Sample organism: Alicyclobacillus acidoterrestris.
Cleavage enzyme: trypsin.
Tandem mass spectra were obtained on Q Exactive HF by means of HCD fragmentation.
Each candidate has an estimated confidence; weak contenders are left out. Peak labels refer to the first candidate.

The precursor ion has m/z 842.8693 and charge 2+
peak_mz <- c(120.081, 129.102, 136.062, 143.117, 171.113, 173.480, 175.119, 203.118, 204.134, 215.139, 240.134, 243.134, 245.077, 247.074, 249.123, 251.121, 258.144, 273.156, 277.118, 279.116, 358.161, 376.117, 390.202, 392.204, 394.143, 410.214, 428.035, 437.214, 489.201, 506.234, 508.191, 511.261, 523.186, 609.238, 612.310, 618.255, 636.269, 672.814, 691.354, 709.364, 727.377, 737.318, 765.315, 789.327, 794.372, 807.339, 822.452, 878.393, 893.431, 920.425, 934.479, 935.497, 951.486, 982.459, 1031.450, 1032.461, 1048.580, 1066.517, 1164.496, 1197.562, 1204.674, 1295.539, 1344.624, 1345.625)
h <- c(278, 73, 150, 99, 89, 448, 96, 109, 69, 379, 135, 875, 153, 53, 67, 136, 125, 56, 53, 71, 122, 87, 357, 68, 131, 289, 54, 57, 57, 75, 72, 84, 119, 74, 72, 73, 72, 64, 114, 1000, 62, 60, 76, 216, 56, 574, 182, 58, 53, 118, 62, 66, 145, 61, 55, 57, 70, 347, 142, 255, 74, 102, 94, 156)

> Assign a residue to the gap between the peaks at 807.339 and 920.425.
gap=113.086; residue=leucine or isoleucine (L/I); residue mass=113.084

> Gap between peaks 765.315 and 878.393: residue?
For a gap of 113.078, the match is leucine or isoleucine (L/I), with residue mass 113.084.

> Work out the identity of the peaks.
y2 +GK = 204.134, y4 +HS[Phospho] = 508.191, y5 +T = 609.238, y7 +PT = 807.339, y8 +L = 920.425, y10 +DE = 1164.496, y11 +M = 1295.539, b2 +LE = 243.134, b3 +F = 390.202, b5 +MD = 636.269, b6 +E = 765.315, b7 +L = 878.393, y1-18 = 129.102, y3-98 = 273.156, y4-98 = 410.214, y5-98 = 511.261, y6-98 = 612.310, y7-98 = 709.364, y7-18 = 789.327, y8-98 = 822.452, y9-98 = 951.486, y9-18 = 1031.450, y10-98 = 1066.517, y11-98 = 1197.562, y12-98 = 1344.624, y12-98(2+) = 672.814, b5-18 = 618.255, a2 = 215.139, a6 = 737.318, internal DE = 245.077, internal MD = 247.074, internal EF-28 = 249.123, internal FM-28 = 251.121, internal EF = 277.118, internal FM = 279.116, internal DEL = 358.161, internal MDE = 376.117, internal FMD = 394.143, internal PTTH = 437.214, internal MDEL = 489.201, internal EFMD = 523.186, imm. F = 120.081, y9-18 13C = 1032.461

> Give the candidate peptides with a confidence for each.
LEFMDELPTTHS[Phospho]GK
ID confidence: very high, 99%

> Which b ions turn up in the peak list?
b2, b3, b5, b6 and b7.

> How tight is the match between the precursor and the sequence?
The error is +1.5 ppm, given a calculated m/z of 842.8680.

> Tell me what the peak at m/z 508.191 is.
m/z 508.191, ion y4, the last 4 residues (HSGK), charge 1+.

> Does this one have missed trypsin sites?
No, none.